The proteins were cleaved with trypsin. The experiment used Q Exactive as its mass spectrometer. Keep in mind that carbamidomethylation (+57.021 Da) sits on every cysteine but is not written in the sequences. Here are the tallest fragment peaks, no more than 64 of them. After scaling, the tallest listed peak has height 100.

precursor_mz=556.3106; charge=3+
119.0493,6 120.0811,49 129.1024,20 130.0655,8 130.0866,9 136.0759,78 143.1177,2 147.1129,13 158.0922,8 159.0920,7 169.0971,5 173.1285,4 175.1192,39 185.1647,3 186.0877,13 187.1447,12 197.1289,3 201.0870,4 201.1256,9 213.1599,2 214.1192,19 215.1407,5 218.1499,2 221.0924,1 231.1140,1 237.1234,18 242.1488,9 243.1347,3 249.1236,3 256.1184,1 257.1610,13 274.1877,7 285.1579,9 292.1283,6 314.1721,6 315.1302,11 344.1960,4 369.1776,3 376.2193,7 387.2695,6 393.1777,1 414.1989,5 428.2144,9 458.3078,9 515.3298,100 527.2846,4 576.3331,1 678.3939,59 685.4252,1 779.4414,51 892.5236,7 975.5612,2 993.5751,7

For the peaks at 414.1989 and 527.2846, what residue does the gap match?
Delta = 113.0857; match: leucine or isoleucine (L/I) (residue mass 113.0841).

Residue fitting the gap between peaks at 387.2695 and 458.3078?
The gap comes to 71.0383. The residue that fits is alanine (A), residue mass 71.0371.

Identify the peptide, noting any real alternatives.
1) VNAELFTLTYGAIVR (confidence 99%)

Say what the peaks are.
{"120.0811": "Imm-F", "136.0759": "Imm-Y", "158.0922": "y1-NH3", "175.1192": "y1", "185.1647": "internal-IV-CO", "186.0877": "internal-NA", "187.1447": "internal-TL-CO", "197.1289": "internal-TL-H2O", "201.0870": "internal-AE", "213.1599": "internal-IV", "214.1192": "b2", "215.1407": "internal-TL", "221.0924": "internal-YG", "231.1140": "internal-FT-H2O", "242.1488": "internal-GAI", "243.1347": "internal-EL", "249.1236": "internal-FT", "257.1610": "a3", "274.1877": "y2", "285.1579": "b3", "292.1283": "internal-YGA", "314.1721": "internal-AEL", "315.1302": "internal-NAE", "387.2695": "y3", "393.1777": "internal-TYGA", "414.1989": "b4", "428.2144": "internal-NAEL", "458.3078": "y4", "515.3298": "y5", "527.2846": "b5", "678.3939": "y6", "779.4414": "y7", "892.5236": "y8", "975.5612": "y9-H2O", "993.5751": "y9"}

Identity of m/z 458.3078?
m/z 458.3078 is identified as y4, representing the last 4 residues (AIVR), charge 1+.

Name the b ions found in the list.
b2, b3, b4 and b5.

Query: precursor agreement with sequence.
+0.6 ppm, based on a calculated m/z of 556.3103.